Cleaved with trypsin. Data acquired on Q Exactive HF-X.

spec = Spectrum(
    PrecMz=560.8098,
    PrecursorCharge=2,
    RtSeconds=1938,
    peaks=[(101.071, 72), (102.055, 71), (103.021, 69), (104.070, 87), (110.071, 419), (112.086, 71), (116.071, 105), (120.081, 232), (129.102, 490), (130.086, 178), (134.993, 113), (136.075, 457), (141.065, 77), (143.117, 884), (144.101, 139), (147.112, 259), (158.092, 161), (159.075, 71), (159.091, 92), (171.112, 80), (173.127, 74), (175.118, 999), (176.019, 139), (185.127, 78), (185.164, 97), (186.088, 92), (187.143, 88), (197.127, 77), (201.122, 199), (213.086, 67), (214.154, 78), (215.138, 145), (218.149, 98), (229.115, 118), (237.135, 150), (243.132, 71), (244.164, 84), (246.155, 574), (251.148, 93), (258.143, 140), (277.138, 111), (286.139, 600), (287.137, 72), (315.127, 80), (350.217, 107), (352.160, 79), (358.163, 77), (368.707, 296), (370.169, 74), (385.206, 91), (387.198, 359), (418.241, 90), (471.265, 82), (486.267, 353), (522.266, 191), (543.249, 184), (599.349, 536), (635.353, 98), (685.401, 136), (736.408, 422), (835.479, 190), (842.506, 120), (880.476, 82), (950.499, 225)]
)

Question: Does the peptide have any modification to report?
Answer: Yes, the following: carbamidomethylation on the N-terminus.

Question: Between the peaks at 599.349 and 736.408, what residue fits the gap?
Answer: The distance between the peaks is 137.059, which fits the residue mass of histidine (H), 137.059.

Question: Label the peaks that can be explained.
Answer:
* 175.118 = y1
* 387.198 = y3
* 486.267 = y4
* 599.349 = y5
* 736.408 = y6
* 368.707 = y6²⁺
* 835.479 = y7
* 418.241 = y7²⁺
* 950.499 = y8
* 171.112 = b1
* 286.139 = b2
* 385.206 = b3
* 522.266 = b4
* 635.353 = b5
* 158.092 = y1-NH3
* 370.169 = y3-NH3
* 143.117 = a1
* 258.143 = a2
* 197.127 = internal VP
* 213.086 = internal PD
* 237.135 = internal VH
* 251.148 = internal HL
* 350.217 = internal VHL
* 352.160 = internal DVH
* 110.071 = immonium H
* 112.086 = immonium R-NH3

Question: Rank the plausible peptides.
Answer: [Carbamidomethyl]-IDVHLVPDR
Estimated probability: 90%

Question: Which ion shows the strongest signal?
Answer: The ion y1 accounts for m/z 175.118: the last residue (R), charge 1+.

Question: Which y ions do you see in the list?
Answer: y1, y3, y4, y5, y6, y7 and y8.

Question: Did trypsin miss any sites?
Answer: None.